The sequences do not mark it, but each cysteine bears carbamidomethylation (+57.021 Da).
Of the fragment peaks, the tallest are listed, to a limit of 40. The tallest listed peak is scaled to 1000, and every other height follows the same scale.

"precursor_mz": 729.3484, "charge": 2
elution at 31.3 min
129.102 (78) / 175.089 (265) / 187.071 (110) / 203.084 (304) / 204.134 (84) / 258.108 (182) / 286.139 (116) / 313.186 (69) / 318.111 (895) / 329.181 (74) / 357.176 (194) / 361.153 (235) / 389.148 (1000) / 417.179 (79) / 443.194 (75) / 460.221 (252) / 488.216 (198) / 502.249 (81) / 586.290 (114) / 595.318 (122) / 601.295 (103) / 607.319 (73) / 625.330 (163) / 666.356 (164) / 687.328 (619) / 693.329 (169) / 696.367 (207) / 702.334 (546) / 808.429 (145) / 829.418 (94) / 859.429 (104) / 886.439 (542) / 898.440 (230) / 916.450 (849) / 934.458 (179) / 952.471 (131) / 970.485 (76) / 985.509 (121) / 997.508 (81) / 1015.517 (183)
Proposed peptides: {"MADAVGYAGQK[Hex]GK": "unlikely"}
Precursor neutral mass: 1456.682 Da
Annotated peaks:
129.102 (78) [y1-H2O] / 175.089 (265) [a2] / 187.071 (110) [?] / 203.084 (304) [b2] / 204.134 (84) [y2] / 258.108 (182) [ADA internal] / 286.139 (116) [DAV internal] / 313.186 (69) [?] / 318.111 (895) [b3] / 329.181 (74) [?] / 357.176 (194) [ADAV internal] / 361.153 (235) [a4] / 389.148 (1000) [b4] / 417.179 (79) [?] / 443.194 (75) [?] / 460.221 (252) [a5] / 488.216 (198) [b5] / 502.249 (81) [?] / 586.290 (114) [?] / 595.318 (122) [?] / 601.295 (103) [?] / 607.319 (73) [?] / 625.330 (163) [?] / 666.356 (164) [?] / 687.328 (619) [?] / 693.329 (169) [?] / 696.367 (207) [?] / 702.334 (546) [?] / 808.429 (145) [?] / 829.418 (94) [?] / 859.429 (104) [?] / 886.439 (542) [?] / 898.440 (230) [?] / 916.450 (849) [?] / 934.458 (179) [?] / 952.471 (131) [?] / 970.485 (76) [y8] / 985.509 (121) [?] / 997.508 (81) [?] / 1015.517 (183) [?]

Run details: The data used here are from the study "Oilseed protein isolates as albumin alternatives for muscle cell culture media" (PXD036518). Sample conditions: organism: Brassica napus; material: rapeseed protein isolate; extract: alkaline extraction, acid precipitation, soluble at pH 7.2, ultrafiltration 3 kDa. Protease for the digest: trypsin. Run on Orbitrap Exploris 480, fragmented with HCD.